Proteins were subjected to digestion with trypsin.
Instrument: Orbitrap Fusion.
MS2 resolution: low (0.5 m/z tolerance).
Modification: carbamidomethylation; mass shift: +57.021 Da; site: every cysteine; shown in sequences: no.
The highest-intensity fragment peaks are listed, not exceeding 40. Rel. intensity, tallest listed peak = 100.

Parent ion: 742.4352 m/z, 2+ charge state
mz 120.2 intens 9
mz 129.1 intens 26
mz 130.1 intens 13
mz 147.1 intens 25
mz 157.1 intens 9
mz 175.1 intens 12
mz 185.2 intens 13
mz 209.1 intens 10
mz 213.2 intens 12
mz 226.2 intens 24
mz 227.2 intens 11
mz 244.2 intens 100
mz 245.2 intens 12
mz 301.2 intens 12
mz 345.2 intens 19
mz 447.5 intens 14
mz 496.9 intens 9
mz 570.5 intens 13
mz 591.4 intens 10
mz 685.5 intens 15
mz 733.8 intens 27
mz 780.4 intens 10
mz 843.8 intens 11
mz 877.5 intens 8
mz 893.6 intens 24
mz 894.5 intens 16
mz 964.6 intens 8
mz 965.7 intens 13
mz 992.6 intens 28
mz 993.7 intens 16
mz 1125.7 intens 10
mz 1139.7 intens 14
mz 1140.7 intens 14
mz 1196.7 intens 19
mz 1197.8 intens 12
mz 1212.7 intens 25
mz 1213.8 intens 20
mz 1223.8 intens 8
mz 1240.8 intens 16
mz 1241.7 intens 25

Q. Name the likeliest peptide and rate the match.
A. DGIQRPLIVFTPK
Conf.: confident, 99%
Other contenders: -

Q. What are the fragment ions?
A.
immonium F	120.2
y1-H2O	129.1
y1	147.1
y2-H2O	226.2
y2	244.2
y3	345.2
b8²⁺	447.5
b9²⁺	496.9
b10²⁺ or b5	570.5
y5	591.4
prec-H2O²⁺	733.8
b7	780.4
b8	893.6
b8+i	894.5
a9	964.6
b9	992.6
b9+i	993.7
b10	1139.7
a11	1212.7
b11-NH3	1223.8
b11	1240.8

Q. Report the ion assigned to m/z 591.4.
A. m/z 591.4 is identified as y5, representing the last 5 residues (VFTPK), charge 1+.